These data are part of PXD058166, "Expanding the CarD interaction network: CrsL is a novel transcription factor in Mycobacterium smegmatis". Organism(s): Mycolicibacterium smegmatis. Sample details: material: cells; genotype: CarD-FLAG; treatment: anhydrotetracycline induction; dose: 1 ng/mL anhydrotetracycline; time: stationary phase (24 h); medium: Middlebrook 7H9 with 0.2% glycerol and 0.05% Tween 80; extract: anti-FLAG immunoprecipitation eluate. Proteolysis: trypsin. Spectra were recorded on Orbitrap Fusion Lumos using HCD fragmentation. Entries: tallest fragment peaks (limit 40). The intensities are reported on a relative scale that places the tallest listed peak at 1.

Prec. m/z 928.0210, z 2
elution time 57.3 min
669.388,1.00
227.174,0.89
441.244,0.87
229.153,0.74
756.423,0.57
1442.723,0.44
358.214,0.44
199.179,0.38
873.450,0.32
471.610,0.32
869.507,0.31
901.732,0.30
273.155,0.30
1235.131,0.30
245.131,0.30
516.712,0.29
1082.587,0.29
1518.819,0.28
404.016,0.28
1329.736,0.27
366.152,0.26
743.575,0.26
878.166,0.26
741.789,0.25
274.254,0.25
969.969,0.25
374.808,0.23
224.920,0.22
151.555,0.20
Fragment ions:
y2 +PL 229.15
y7 669.39
y8 +S 756.42
y9 +L 869.51
b2 +IL 227.17
b3 +M 358.21
b8 873.45
b10-NH3 1082.59
a2 199.18
internal LM 245.13
internal SGK 273.16
internal PASGK 441.24
Potential peptides:
1. ILMLSSNNILSPASGKPL - 90%
Molecular formula: C82H143N21O25S
Theoretical neutral mass: 1854.0285 Da
Intensity explained: 58%
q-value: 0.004
Neutral mass: 1854.027 Da
Peptide ends: one end was not made by the enzyme